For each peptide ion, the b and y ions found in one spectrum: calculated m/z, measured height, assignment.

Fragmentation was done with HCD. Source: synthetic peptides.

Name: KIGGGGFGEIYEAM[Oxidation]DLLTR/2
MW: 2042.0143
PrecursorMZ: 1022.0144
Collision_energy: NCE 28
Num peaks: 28
175.119 28 y1
242.186 13 b2
276.167 22 y2
299.208 6 b3
356.229 6 b4
389.251 19 y3
413.251 18 b5
470.272 8 b6
502.335 100 y4
617.341 52 b7
674.362 7 b8
764.397 19 y6
803.405 45 b9
835.434 47 y7
901.425 44 y17++
916.489 67 b10
957.967 50 y18++
964.477 44 y8
1079.552 24 b11
1127.540 88 y9
1208.595 30 b12
1240.624 50 y10
1369.667 13 y11
1426.667 50 b14
1426.688 50 y12
1541.694 19 b15
1687.800 5 y15
1801.843 14 y17

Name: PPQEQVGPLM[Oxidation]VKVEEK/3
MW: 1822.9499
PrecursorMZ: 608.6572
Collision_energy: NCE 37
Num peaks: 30
147.113 25 y1
195.113 6 b2
276.155 23 y2
316.684 1 y5++
323.171 14 b3
366.219 1 y6++
405.198 15 y3
439.736 5 y7++
452.214 23 b4
496.278 1 y8++
504.266 32 y4
544.805 10 y9++
573.315 12 y10++
580.273 84 b5
622.850 4 y11++
632.361 33 y5
679.341 24 b6
710.387 7 b13++
731.430 27 y6
736.362 100 b7
774.908 2 b14++
863.956 1 y15++
878.465 18 y7
946.499 23 b9
991.549 6 y8
1088.602 6 y9
1093.535 6 b10
1145.623 10 y10
1192.603 5 b11
1244.692 2 y11

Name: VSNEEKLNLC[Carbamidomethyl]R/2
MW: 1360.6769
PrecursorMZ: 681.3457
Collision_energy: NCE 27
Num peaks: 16
175.119 27 y1
335.150 13 y2
430.193 10 b4
448.234 9 y3
559.236 15 b5
562.277 53 y4
588.296 66 y9++
631.812 100 y10++
675.361 50 y5
687.331 13 b6
800.415 19 b7
803.456 44 y6
932.498 49 y7
1061.541 25 y8
1175.584 17 y9
1187.573 10 b10

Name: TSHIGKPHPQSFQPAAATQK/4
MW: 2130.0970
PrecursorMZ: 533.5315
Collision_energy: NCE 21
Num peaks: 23
147.113 1 y1
224.132 1 y4++
259.650 3 y5++
326.146 1 b3
343.695 55 y7++
376.219 4 y3
407.725 1 y8++
439.230 1 b4
439.895 3 b12+++
447.256 11 y4
482.581 51 b13+++
514.932 8 b14+++
518.293 46 y5
538.611 10 b15+++
542.288 1 b10++
562.290 1 b16+++
585.804 7 b11++
589.330 7 y6
659.339 37 b12++
686.383 53 y7
723.368 100 b13++
807.413 3 b15++
842.931 1 b16++